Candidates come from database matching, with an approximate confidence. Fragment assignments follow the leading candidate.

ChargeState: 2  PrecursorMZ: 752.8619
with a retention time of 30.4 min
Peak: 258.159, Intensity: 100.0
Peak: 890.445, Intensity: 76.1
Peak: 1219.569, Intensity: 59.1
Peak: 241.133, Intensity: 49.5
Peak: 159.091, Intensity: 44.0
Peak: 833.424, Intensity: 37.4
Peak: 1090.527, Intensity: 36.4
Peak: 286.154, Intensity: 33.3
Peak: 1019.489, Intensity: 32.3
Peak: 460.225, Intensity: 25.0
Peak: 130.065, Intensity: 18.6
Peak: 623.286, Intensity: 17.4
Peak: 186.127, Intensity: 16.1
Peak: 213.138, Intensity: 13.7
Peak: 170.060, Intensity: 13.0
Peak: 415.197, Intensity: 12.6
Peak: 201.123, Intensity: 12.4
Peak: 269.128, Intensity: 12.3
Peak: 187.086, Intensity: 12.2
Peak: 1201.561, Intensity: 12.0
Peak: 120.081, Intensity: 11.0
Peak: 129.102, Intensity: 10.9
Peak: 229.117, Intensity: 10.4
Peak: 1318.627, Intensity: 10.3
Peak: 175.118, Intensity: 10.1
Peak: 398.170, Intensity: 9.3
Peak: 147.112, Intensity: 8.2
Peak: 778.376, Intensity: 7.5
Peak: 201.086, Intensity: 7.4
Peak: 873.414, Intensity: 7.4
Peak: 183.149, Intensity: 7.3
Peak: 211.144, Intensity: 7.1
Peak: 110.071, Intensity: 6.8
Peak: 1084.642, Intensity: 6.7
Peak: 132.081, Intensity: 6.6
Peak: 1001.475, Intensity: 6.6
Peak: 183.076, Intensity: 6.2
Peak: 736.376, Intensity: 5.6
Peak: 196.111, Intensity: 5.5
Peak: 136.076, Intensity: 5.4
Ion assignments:
m/z 175.118: y1
m/z 460.225: y5
m/z 623.286: y6
m/z 736.376: y7
m/z 833.424: y8
m/z 890.445: y9
m/z 1019.489: y10
m/z 1090.527: y11
m/z 1219.569: y12
m/z 1318.627: y13
m/z 286.154: b2
m/z 415.197: b3
m/z 873.414: y9-NH3
m/z 1001.475: y10-H2O
m/z 1201.561: y12-H2O
m/z 258.159: a2
m/z 183.076: int(EA-H2O)
m/z 183.149: int(PL-CO)
m/z 201.086: int(EA)
m/z 201.123: int(VE-CO)
m/z 211.144: int(PL)
m/z 229.117: int(VE)
m/z 136.076: immonium Y
m/z 159.091: immonium W
Leading candidate: WVEAEGPLYGNGGR
Confidence in the match: near certain
Competing matches: none
Modified residues: none | Elemental formula: C67H97N19O21 | Calculated monoisotopic mass: 1503.7106 Da | Matched intensity: 74% | Bond coverage: 10 of 13 | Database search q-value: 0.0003 | Protein: Phospholipid:diacylglycerol acyltransferase (LRO1, P40345) | Residues: 336-349 | Organism: Saccharomyces cerevisiae | Observed mass: 1503.709 Da | Residues whose order the peaks leave open: G10-G13

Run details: This one is from Saccharomyces cerevisiae. The study maps sites on the H3K79 methyltransferase Dot1p that are phosphorylated by the MAP kinase Hog1p, using in vitro kinase assays with dead-kinase controls (Hog1p-K52R, Hog1p-D144A) to rule out co-purified kinases. This entry holds one run: Dot1p purified from a yeast hog1 slt2 double-knockout strain. Sample details: material: purified Dot1p protein (gel band). Digest: trypsin. The data come from Q Exactive HF.